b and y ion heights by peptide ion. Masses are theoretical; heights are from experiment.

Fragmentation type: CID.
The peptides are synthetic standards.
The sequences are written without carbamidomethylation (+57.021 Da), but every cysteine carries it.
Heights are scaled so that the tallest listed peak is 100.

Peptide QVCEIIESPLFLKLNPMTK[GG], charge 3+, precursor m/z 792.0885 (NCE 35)
1429.74 1 = b12 / 1415.81 2 = y11 / 1318.76 1 = y10 / 1205.67 4 = y9
1169.59 2 = b10 / 1123.60 2 = y18++ / 1074.07 17 = y17++ / 1058.60 10 = y8
1057.55 2 = b18++ / 1056.50 3 = b9 / 1007.03 2 = b17++ / 994.05 24 = y16++
959.45 5 = b8 / 945.52 18 = y7 / 941.51 21 = b16++ / 929.53 38 = y15++
892.98 4 = b15++ / 872.99 100 = y14++ / 872.42 4 = b7 / 817.42 13 = y6
816.44 32 = y13++ / 779.42 2 = b13++ / 751.92 40 = y12++ / 743.38 7 = b6
708.41 26 = y11++ / 704.34 9 = y5 / 659.88 3 = y10++ / 630.29 5 = b5
603.34 12 = y9++ / 590.30 24 = y4 / 529.80 11 = y8++ / 517.21 3 = b4
473.26 5 = y7++ / 409.22 4 = y6++ / 388.16 2 = b3 / 261.16 1 = y1

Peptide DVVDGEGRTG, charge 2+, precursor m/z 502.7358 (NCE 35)
828.38 31 = b8 / 790.37 84 = y8 / 691.30 100 = y7 / 672.28 4 = b7
615.26 27 = b6 / 576.27 47 = y6 / 519.25 10 = y5 / 486.22 14 = b5
465.22 94 = b9++ / 445.22 9 = y9++ / 429.20 27 = b4 / 414.70 8 = b8++
395.69 72 = y8++ / 390.21 44 = y4 / 333.19 4 = y3 / 314.17 33 = b3
288.64 17 = y6++ / 215.10 54 = b2 / 177.09 8 = y2

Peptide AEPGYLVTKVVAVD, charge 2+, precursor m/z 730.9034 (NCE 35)
1260.72 2 = y12 / 1228.69 13 = b12 / 1157.66 20 = b11 / 1106.65 1 = y10
1058.59 8 = b10 / 959.52 3 = b9 / 943.58 6 = y9 / 831.42 5 = b8
830.50 6 = y8 / 695.38 1 = y13++ / 664.38 100 = b13++ / 631.31 86 = b6
614.85 38 = b12++ / 579.33 6 = b11++ / 529.80 7 = b10++ / 518.22 4 = b5
502.29 2 = y5 / 472.29 3 = y9++ / 403.22 3 = y4 / 304.15 3 = y3
298.14 1 = b3 / 233.11 2 = y2

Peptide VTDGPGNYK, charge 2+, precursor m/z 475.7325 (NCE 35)
851.39 14 = y8 / 804.35 2 = b8 / 750.34 100 = y7 / 641.29 4 = b7
635.31 23 = y6 / 578.29 16 = y5 / 527.25 1 = b6 / 470.22 2 = b5
426.20 12 = y8++ / 424.22 3 = y3 / 375.67 8 = y7++ / 373.17 9 = b4
316.15 5 = b3 / 310.18 7 = y2 / 289.65 1 = y5++ / 201.12 30 = b2
147.11 1 = y1

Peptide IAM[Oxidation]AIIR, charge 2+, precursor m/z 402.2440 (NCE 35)
690.40 26 = y6 / 629.37 8 = b6 / 619.36 100 = y5 / 516.29 11 = b5
472.32 56 = y4 / 345.70 21 = y6++ / 332.16 24 = b3 / 310.18 37 = y5++
288.20 18 = y2 / 185.13 28 = b2 / 175.12 14 = y1

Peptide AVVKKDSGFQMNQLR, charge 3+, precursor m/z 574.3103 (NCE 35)
1195.55 1 = y10 / 1080.53 2 = y9 / 1060.58 2 = b10 / 993.49 2 = y8
936.47 2 = y7 / 932.52 8 = b9 / 825.44 2 = y14++ / 789.40 29 = y6
785.45 5 = b8 / 775.91 100 = y13++ / 773.91 7 = b14++ / 728.43 4 = b7
726.37 42 = y12++ / 717.36 14 = b13++ / 662.33 48 = y11++ / 661.35 66 = y5
653.33 9 = b12++ / 641.40 4 = b6 / 598.28 2 = y10++ / 596.31 4 = b11++
540.77 4 = y9++ / 530.30 51 = y4 / 526.37 3 = b5 / 497.25 2 = y8++
468.74 3 = y7++ / 466.76 2 = b9++ / 416.26 11 = y3 / 398.28 3 = b4
395.21 5 = y6++ / 393.23 1 = b8++ / 331.18 3 = y5++ / 288.20 8 = y2
270.18 4 = b3 / 175.12 4 = y1 / 171.11 4 = b2

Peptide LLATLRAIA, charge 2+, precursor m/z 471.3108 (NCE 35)
852.57 6 = b8 / 828.53 2 = y8 / 739.48 31 = b7 / 715.45 100 = y7
668.45 6 = b6 / 644.41 23 = y6 / 543.36 14 = y5 / 512.34 5 = b5
430.28 10 = y4 / 426.79 91 = b8++ / 414.77 1 = y8++ / 399.26 7 = b4
370.24 15 = b7++ / 358.23 3 = y7++ / 298.21 11 = b3 / 274.18 1 = y3
227.18 37 = b2 / 203.14 2 = y2

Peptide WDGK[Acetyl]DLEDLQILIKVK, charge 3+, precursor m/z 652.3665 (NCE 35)
1242.56 1 = b10 / 1114.51 1 = b9 / 1069.70 1 = y9 / 1001.42 3 = b8
954.67 1 = y8 / 904.99 4 = b15++ / 886.39 8 = b7 / 885.01 62 = y15++
841.59 4 = y7 / 827.49 100 = y14++ / 798.98 16 = y13++ / 734.87 2 = b12++
713.53 31 = y6 / 656.42 12 = y11++ / 644.27 3 = b5 / 621.79 4 = b10++
600.44 26 = y5 / 557.76 1 = b9++ / 535.35 5 = y9++ / 529.24 3 = b4
487.36 5 = y4 / 477.84 6 = y8++ / 374.28 5 = y3 / 359.14 2 = b3
357.27 3 = y6++ / 302.11 7 = b2 / 300.73 1 = y5++ / 246.18 3 = y2

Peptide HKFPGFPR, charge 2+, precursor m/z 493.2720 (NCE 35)
848.48 10 = y7 / 811.42 2 = b7 / 720.38 100 = y6 / 714.37 2 = b6
573.31 63 = y5 / 476.26 7 = y4 / 424.74 20 = y7++ / 413.23 19 = b3
406.22 1 = b7++ / 360.70 1 = y6++ / 272.17 3 = y2 / 266.16 23 = b2
175.12 2 = y1

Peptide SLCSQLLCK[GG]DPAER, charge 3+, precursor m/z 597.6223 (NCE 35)
989.45 2 = y7 / 962.44 2 = b8 / 829.42 3 = y6 / 808.87 1 = b13++
802.41 5 = b7 / 795.87 100 = y12++ / 744.35 1 = b12++ / 715.86 28 = y11++
708.83 1 = b11++ / 689.33 5 = b6 / 672.34 5 = y10++ / 660.31 16 = b10++
608.31 7 = y9++ / 587.28 7 = y5 / 576.24 3 = b5 / 551.77 16 = y8++
495.23 21 = y7++ / 472.25 30 = y4 / 415.21 10 = y6++ / 361.15 4 = b3
236.63 2 = y4++ / 201.12 8 = b2